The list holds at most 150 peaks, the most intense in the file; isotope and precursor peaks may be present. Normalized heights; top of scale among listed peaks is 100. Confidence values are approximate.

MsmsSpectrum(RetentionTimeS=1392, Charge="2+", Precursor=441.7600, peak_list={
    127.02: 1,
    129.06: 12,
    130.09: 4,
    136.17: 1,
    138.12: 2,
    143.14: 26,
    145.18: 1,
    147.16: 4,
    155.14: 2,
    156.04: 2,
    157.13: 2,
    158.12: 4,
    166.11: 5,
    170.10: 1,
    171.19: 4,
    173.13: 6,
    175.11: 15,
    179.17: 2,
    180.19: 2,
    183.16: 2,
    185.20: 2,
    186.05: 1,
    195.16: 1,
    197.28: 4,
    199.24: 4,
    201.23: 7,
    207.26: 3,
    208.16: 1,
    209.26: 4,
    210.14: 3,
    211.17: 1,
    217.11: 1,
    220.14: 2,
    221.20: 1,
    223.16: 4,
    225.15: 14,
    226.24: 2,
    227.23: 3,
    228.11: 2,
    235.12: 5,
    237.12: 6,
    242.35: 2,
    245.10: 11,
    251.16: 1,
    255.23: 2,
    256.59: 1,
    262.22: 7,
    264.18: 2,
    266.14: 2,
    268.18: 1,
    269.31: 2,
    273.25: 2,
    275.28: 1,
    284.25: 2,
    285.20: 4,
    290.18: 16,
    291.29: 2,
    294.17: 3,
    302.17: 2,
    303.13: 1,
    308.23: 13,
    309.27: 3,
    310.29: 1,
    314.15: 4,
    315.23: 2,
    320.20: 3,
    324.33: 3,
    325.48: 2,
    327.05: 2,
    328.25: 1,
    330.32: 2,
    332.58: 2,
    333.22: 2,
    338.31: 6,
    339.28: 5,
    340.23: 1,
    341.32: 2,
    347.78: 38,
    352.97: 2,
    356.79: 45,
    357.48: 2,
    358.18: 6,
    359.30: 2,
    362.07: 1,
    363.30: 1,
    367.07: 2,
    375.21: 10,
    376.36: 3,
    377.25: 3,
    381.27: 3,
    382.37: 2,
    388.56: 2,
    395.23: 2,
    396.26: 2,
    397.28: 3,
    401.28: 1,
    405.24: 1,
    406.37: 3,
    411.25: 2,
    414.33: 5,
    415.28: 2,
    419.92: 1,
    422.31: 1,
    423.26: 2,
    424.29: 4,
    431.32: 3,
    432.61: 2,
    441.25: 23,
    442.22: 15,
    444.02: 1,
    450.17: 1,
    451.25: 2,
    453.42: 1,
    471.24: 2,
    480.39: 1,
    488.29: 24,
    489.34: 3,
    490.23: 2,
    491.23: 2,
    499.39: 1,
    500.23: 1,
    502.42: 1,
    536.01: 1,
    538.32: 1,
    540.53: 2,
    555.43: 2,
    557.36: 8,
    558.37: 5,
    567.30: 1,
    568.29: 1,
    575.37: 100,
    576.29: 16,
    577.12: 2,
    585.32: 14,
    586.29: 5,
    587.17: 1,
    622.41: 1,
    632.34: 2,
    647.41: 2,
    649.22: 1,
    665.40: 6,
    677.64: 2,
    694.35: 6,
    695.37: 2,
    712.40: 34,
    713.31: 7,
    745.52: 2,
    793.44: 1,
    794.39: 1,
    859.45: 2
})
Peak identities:
175.11,y1
262.22,y2
375.21,y3
488.29,y4
575.37,y5
712.40,y6
356.79,y6²⁺
171.19,b2
308.23,b3
395.23,b4
158.12,y1-NH3
245.10,y2-NH3
358.18,y3-NH3
557.36,y5-H2O
694.35,y6-H2O
347.78,y6-H2O²⁺
290.18,b3-H2O
377.25,b4-H2O
143.14,a2
359.30,y3-NH3 iso1
376.36,y3 iso1
489.34,y4 iso1
576.29,y5 iso1
713.31,y6 iso1
Putative peptide: AVHSLLSR
Conf.: 0.99
PTMs: none; Chemical formula: C38H67N13O11; Calculated mass: 881.5083 Da; Error: -3.2 ppm; Cleavages seen: 6 of 7; Protein match: Transformation/transcription domain-associated protein (TRRAP, Q9Y4A5); Residues: 2211-2218; Taxon: Homo sapiens

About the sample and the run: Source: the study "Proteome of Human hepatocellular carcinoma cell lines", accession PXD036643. The biological material was derived from Homo sapiens. Conditions of this sample: run type: fraction series; strain: HCCLM3; material: cultured cells; health: hepatocellular carcinoma; medium: DMEM with 10% fetal bovine serum; extract: whole-cell lysate tryptic peptides, high-pH reversed-phase fractionated; fraction: 5. Digestion protease: trypsin. Spectra were recorded on Q Exactive HF using HCD fragmentation. Fragment m/z values are accurate only to about 0.5.